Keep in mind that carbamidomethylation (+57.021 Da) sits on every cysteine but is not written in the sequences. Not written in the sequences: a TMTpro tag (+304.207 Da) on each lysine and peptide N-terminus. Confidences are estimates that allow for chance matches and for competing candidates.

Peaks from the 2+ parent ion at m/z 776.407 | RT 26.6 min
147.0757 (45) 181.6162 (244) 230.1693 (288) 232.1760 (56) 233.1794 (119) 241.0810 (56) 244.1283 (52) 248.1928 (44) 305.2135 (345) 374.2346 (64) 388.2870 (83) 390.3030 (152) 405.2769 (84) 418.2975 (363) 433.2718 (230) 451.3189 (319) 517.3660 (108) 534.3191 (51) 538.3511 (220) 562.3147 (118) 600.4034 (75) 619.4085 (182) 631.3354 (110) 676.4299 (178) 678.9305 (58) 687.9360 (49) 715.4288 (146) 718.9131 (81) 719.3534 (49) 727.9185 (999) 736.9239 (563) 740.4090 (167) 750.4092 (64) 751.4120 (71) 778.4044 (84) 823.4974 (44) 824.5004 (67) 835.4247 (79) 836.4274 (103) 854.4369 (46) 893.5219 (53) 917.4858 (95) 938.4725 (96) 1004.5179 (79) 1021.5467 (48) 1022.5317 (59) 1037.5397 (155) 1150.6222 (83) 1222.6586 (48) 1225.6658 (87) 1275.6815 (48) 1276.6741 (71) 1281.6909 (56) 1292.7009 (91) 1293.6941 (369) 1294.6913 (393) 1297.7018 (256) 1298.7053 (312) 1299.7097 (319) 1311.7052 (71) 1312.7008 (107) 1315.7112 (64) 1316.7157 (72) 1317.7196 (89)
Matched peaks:
* 451.3189 = y_1 +K
* 619.4085 = y_3 +PA
* 676.4299 = y_4 +G
* 823.4974 = y_5 +F
* 433.2718 = b_1 +Q
* 562.3147 = b_2 +E
* 631.3354 = b_3-H3PO4
* 778.4044 = b_4-H3PO4
* 835.4247 = b_5-H3PO4
* 405.2769 = a_1
* 534.3191 = a_2
* 305.2135 = tag ion
Candidates:
1) QES(ph)FGPAK (0.99)
Molecular formula: C54[13C]14H109N12[15N]4O22P
Intensity explained: 19%
Cleavages seen: 6 of 7
Protein: Cdc42 effector protein 3 (CDC42EP3, Q9UKI2)
Organism: Homo sapiens
Precursor neutral mass: 1550.799 Da

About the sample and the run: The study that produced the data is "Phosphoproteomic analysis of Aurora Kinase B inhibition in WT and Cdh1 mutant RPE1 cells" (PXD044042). The sample derives from Homo sapiens. Urea lysis, reduction/alkylation, LysC/trypsin digestion, TMT16 labelling, pooling, Fe-NTA phosphopeptide enrichment, StageTip desalting; hrMS2 on Orbitrap Eclipse (flow-through fractionated by basic reverse phase for RTS-SPS-MS3). Proteolysis was carried out with trypsin. Instrument and fragmentation method: Orbitrap Eclipse, HCD.